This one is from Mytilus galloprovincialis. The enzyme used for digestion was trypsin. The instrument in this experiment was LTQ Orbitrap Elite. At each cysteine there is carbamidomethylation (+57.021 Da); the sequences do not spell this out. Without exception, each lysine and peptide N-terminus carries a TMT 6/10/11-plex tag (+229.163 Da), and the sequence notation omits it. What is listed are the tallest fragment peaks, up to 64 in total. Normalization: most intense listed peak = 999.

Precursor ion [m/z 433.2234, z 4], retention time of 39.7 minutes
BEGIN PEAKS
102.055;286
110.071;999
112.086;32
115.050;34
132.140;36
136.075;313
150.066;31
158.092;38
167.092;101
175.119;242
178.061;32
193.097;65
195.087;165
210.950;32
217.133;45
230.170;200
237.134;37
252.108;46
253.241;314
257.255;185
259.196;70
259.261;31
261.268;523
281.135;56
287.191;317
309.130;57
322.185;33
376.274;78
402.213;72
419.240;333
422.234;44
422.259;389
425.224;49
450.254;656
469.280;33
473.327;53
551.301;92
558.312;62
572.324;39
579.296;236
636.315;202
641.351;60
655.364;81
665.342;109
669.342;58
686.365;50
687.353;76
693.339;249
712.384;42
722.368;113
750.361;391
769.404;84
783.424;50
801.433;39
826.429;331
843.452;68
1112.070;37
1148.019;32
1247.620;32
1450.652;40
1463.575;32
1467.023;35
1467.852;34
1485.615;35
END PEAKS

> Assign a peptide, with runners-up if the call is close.
GYEGGGHGGGPRPFR
Estimated confidence: 99%

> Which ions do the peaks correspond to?
102.055 = Imm-E; 110.071 = Imm-H; 112.086 = Imm-R-17; 115.050 = GG internal; 136.075 = Imm-Y; 158.092 = y1-17; 167.092 = GH-28 internal; 175.119 = y1; 195.087 = GH internal; 230.170 = cleaved tag; 252.108 = GGH internal; 259.196 = a1; 287.191 = b1; 309.130 = GGGH internal; 322.185 = y2; 402.213 = y3-17; 419.240 = y3; 422.234 = y8^2; 422.259 = a2; 450.254 = b2; 551.301 = a3; 558.312 = y4-17; 579.296 = b3; 636.315 = b4; 655.364 = y5-17; 665.342 = a5; 693.339 = b5; 712.384 = y6-17; 722.368 = a6; 750.361 = b6; 769.404 = y7-17; 826.429 = y8-17; 843.452 = y8

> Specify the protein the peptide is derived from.
Uncharacterized protein (MGAL_10B025067, A0A8B6BDZ2), residues 49 to 63.

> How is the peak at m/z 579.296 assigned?
m/z 579.296 corresponds to b3, i.e. the first 3 residues (GYE), charge 1+.